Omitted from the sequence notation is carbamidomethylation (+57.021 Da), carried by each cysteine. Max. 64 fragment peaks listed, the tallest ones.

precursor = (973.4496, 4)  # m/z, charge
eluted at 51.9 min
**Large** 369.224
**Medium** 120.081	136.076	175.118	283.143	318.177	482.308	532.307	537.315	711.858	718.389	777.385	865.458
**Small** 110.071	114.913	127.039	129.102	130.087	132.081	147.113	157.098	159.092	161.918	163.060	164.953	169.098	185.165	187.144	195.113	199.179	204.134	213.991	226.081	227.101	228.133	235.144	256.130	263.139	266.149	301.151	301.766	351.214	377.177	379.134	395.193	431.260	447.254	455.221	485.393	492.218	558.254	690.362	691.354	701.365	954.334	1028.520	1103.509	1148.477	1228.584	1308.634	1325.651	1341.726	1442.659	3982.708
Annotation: 147.113 (y1); 204.134 (y2); 318.177 (y3); 431.260 (y4); 532.307 (y5); 718.389 (y6); 865.458 (y7); 1028.520 (y8); 1228.584 (y10); 1325.651 (y11); 711.858 (y12++); 129.102 (y1-H2O); 130.087 (y1-NH3); 301.151 (y3-NH3); 701.365 (y6-NH3); 1308.634 (y11-NH3); 157.098 (a2); 266.149 (internal PPA); 395.193 (internal PPAE); 558.254 (internal PPAEY); 120.081 (imm. F); 136.076 (imm. Y); 159.092 (imm. W)
Sequence: PSFTYYRSGENLDLSCFTESNPPAEYFWTINGK
Reliability: very likely
Mods: only the fixed ones
Chemical formula: C177H248N42O56S
Monoisotopic mass: 3889.7570 Da
Error: +3.2 ppm
Intensity explained: 40%
Backbone bonds with an ion: 11 of 32
Source protein: Pregnancy-specific beta-1-glycoprotein 9 (PSG9, Q00887)
Location: 339-371

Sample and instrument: The specimen is from Homo sapiens. How were the ions fragmented? By HCD.